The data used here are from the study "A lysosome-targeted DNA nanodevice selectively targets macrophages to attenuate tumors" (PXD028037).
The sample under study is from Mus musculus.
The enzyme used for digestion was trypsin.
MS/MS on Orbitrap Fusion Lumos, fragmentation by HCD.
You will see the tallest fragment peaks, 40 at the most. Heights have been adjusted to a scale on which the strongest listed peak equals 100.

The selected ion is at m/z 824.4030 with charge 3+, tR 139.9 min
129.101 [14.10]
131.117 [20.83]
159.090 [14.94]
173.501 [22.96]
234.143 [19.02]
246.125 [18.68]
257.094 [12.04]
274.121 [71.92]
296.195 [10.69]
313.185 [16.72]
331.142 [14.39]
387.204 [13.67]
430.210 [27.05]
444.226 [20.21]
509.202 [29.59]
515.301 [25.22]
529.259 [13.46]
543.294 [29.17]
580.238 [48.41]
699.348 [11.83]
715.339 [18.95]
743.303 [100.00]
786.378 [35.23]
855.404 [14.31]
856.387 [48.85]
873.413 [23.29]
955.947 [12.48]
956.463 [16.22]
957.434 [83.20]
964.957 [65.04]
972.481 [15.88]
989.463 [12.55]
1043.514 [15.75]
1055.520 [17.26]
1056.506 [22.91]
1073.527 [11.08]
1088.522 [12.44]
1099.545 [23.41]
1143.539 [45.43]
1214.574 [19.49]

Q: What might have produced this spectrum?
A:
#1 LC(cam)LGVPSKTDWASVTLYAC(cam)DSK | firm

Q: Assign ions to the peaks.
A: y1-H2O at 129.101, imm. W at 159.090, y2 at 234.143, a2 at 246.125, b2 at 274.121, internal PSK at 313.185, internal C(cam)LG at 331.142, b3 at 387.204, internal C(cam)LGV at 430.210, b4 at 444.226, y4 at 509.202, a5 at 515.301, internal PSKTD at 529.259, b5 at 543.294, y5 at 580.238, b13-H2O 2+ at 699.348, internal PSKTDW at 715.339, y6 at 743.303, y7 at 856.387, y17-H2O 2+ at 955.947, y8 at 957.434, y17 2+ at 964.957, y9 at 1056.506, y20 2+ at 1099.545, y10 at 1143.539, y11 at 1214.574

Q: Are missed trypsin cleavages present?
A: 1 missed: after K8.

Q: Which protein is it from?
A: Macrophage mannose receptor 1 (Mrc1, Q61830), residues 73 to 94.